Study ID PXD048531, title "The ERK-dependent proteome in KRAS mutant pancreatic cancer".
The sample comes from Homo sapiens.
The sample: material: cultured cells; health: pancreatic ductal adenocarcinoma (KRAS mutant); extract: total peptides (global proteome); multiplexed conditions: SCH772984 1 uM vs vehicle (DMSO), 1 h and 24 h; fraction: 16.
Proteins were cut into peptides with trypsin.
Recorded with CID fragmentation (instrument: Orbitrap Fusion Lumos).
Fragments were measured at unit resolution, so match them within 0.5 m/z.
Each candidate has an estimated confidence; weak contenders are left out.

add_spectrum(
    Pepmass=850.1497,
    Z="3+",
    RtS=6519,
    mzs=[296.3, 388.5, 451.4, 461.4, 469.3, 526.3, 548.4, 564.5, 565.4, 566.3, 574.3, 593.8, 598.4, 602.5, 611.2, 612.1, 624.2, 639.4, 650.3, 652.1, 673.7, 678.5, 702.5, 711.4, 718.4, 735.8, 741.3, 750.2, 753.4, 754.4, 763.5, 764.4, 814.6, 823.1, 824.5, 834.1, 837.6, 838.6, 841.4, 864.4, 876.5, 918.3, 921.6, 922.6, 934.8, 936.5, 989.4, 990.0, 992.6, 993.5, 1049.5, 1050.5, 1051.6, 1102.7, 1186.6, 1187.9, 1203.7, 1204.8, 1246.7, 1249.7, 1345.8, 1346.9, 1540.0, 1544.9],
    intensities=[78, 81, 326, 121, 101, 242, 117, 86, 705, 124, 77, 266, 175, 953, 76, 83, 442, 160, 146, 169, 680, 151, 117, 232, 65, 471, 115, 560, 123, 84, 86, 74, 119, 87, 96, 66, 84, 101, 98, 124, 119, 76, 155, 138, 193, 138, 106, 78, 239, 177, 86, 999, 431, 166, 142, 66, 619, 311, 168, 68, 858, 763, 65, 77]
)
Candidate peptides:
1. [+304.2071]-LM[+15.9949]LGWEPVVPLEEGLNK[+304.2071] 98%
Mods: a TMTpro tag on the N-terminus, oxidation on M2 and a TMTpro tag on K17
Mass error: +0.2 ppm
Intensity explained: 64%
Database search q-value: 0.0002
From protein: UDP-glucuronic acid decarboxylase 1 (UXS1, Q8NBZ7)
Taxon: Homo sapiens
Precursor neutral mass: 2547.427 Da
Ions assigned: 451.4: y1+; 461.4: b5++; 565.4: y2+ or b2+; 574.3: b7++; 602.5: y8++; 624.2: b8++; 652.1: y9++; 673.7: b9++; 678.5: y3+ or b3+; 750.2: y11++; 814.6: y12++; 834.1: b12-H2O++; 864.4: y5+; 921.6: b5+; 992.6: y15++ or b15++; 1049.5: b16++; 1050.5: b6+; 1051.6: b6+ 13C; 1203.7: y8+; 1204.8: y8+ 13C; 1246.7: b8+; 1345.8: b9+; 1346.9: b9+ 13C